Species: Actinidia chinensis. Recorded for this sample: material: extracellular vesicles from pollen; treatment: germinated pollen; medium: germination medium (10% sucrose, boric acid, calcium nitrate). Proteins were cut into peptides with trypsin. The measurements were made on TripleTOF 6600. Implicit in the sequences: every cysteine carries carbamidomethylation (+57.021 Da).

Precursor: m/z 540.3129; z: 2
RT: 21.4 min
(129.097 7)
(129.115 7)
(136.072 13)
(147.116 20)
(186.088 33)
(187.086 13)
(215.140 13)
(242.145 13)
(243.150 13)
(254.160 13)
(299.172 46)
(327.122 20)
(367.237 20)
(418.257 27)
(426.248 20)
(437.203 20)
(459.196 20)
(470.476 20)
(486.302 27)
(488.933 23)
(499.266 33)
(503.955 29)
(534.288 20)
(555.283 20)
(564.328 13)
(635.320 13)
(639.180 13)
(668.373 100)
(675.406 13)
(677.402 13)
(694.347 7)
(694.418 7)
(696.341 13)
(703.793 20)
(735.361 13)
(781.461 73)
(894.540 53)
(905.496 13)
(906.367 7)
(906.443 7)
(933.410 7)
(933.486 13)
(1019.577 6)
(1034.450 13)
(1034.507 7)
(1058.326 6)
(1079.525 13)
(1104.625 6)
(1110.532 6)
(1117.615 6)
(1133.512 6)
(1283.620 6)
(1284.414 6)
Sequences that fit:
  ANLIIEHAAK	0.99
Chemical formula: C48H82N14O14
Error: -2.1 ppm
Intensity explained: 36%
Bond coverage: 5 of 9
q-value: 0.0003
Order not shown by the fragments: A1-N2, H7-K10
Explained peaks:
- b2, 186.09
- b3, 299.17
- y4, 426.25
- y5, 555.28
- y6, 668.37
- y7, 781.46
- y8, 894.54